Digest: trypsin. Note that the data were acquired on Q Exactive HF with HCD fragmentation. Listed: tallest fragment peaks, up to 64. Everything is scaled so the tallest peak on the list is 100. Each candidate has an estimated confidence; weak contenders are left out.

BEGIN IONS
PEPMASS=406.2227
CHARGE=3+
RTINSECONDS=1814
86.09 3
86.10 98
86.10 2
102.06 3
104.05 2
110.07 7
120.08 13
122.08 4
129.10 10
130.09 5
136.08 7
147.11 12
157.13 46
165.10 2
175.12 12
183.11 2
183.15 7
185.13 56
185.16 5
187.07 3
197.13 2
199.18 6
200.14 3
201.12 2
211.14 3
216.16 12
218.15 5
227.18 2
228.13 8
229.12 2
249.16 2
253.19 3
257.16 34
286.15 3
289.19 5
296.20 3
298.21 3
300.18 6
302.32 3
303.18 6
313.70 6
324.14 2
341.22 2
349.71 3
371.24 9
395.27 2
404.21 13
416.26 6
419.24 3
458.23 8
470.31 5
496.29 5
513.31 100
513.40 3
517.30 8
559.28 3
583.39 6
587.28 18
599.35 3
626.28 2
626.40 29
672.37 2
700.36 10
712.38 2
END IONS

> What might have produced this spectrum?
SRVDELIDAAK - confident

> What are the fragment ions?
ion	m/z
Imm-L/I	86.10
Imm-E	102.06
y1-H2O	129.10
y1-NH3	130.09
y1	147.11
y2-H2O	200.14
y2-NH3	201.12
y2	218.15
y3	289.19
y4	404.21
b4	458.23
y5	517.30
a5	559.28
b5	587.28
a6	672.37
b6	700.36
Likely co-fragmented peptide: ALIPLQR [z=2] - y1 175.12, b2 185.13, b3 298.21, y2 303.18, b4 395.27, y3 416.26, y4 513.31, y5 626.40